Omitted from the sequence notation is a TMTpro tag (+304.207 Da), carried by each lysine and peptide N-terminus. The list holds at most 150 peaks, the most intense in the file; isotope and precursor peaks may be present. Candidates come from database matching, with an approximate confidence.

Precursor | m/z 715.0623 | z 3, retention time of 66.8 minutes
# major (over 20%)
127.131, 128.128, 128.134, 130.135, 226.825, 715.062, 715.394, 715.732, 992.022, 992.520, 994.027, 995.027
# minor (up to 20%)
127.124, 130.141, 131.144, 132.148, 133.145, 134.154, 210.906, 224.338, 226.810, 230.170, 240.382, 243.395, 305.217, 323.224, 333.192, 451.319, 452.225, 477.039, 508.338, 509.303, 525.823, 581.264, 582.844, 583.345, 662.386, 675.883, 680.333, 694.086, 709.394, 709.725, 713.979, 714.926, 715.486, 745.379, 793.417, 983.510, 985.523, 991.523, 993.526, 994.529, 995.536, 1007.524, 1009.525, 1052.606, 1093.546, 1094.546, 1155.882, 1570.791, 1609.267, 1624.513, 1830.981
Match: LRPEIHNWIVENYR
Confidence in the match: highly likely
Modifications: only the fixed ones | Elemental formula: C92[13C]7H152N26[15N]2O25 | Calculated mass: 2142.1659 Da | Precursor error: -0.4 ppm | Explained intensity: 56% | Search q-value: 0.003 | Neutral mass: 2142.165 Da | Order not fixed by the main ion series: L1-H6, N12-R14
Peak assignments: y3 (452.225) | y4 (581.264) | y5 (680.333) | y6 (793.417) | y8 (1093.546) | b6^2 (525.823) | b7^2 (582.844) | b8^2 (675.883) | precursor-NH3^3 (709.394) | precursor^3 (715.062) | tag ion (305.217) | tag reporter (127.124) | tag reporter (127.131) | tag reporter (128.128) | tag reporter (128.134) | tag reporter (130.135) | tag reporter (130.141) | tag reporter (131.144) | tag reporter (132.148) | tag reporter (133.145) | tag reporter (134.154) | b7^2 M+1 (583.345) | precursor-NH3^3 M+1 (709.725) | precursor^3 M+1 (715.394) | precursor^3 M+2 (715.732) | y8 M+1 (1094.546)

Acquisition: The sample comes from Bdellovibrio bacteriovorus HD100. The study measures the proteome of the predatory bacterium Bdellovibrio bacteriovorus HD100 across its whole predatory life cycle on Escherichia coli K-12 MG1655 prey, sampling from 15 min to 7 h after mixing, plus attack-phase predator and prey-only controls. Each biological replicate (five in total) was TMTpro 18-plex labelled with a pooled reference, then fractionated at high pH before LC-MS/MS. The sample: strain: HD100 and K-12 MG1655; material: cell pellet; genotype: wild type; medium: Ca/HEPES buffer. The enzyme used for digestion was trypsin. Instrument | Orbitrap Fusion Lumos.